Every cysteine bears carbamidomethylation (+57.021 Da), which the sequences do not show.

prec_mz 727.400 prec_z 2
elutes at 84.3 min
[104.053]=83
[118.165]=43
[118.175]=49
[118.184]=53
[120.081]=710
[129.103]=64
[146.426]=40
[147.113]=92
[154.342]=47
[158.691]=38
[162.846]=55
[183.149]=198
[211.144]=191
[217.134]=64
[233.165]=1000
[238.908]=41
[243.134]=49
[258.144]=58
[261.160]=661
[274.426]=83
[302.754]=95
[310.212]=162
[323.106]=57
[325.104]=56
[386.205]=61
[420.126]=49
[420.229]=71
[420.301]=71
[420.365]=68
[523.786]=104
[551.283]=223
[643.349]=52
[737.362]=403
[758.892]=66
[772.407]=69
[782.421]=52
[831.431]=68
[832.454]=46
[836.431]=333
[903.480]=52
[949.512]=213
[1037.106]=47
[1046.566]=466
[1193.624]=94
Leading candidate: IFFPLVWFEQK, firm, 99%
Chemical formula: C76H104N14O15
Explained intensity: 77%
Cleavages seen: 7 of 10
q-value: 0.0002
Fragment matches: 147.113 -> y1, 551.283 -> y4, 737.362 -> y5, 836.431 -> y6, 949.512 -> y7, 1046.566 -> y8, 523.786 -> y8++, 1193.624 -> y9, 261.160 -> b2, 129.103 -> y1-H2O, 258.144 -> y2-NH3, 386.205 -> y3-H2O, 233.165 -> a2, 183.149 -> internal PL-CO, 211.144 -> internal PL, 310.212 -> internal PLV, 772.407 -> internal PLVWFE, 120.081 -> Imm-F

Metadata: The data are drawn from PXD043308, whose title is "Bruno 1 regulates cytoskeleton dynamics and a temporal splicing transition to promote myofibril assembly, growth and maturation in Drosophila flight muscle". The material is from Drosophila melanogaster. The digest was prepared with trypsin. Mass spectrometer: Q Exactive HF. Fragmentation method: HCD.